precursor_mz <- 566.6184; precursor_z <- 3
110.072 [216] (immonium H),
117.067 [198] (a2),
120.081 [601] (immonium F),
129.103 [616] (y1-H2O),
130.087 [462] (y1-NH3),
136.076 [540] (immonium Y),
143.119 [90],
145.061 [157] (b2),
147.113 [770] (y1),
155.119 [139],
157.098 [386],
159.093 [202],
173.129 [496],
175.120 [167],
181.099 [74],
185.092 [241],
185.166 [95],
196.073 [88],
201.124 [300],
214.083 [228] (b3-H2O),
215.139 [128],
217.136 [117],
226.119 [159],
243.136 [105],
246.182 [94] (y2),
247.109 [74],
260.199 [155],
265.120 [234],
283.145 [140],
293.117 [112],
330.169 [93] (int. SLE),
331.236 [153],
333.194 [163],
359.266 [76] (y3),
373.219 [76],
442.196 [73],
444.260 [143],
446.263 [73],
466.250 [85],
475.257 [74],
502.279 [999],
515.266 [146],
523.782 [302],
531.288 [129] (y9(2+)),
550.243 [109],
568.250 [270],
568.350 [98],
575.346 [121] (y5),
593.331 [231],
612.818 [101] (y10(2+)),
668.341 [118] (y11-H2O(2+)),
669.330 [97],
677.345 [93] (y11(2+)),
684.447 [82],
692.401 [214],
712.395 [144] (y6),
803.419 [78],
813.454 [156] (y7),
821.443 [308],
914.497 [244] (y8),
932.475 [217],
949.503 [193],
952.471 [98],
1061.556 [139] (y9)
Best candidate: GSSLEYFTTHTDLVK (0.99)
Formula: C76H116N18O26 | Precursor mass error: +1.5 ppm | Backbone bonds with an ion: 11 of 14 | Stretches of unproven order: G1-S2, S3-L4, T11-D12
Likely interfering peptide: SPQEVFDALK (2+, m/z 567.30): 185.092 is b2; 260.199 is y2; 331.236 is y3; 442.196 is b4; 446.263 is y4; 593.331 is y5; 692.401 is y6; 821.443 is y7; 949.503 is y8

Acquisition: Proteins were digested with trypsin. The fragmentation method was HCD.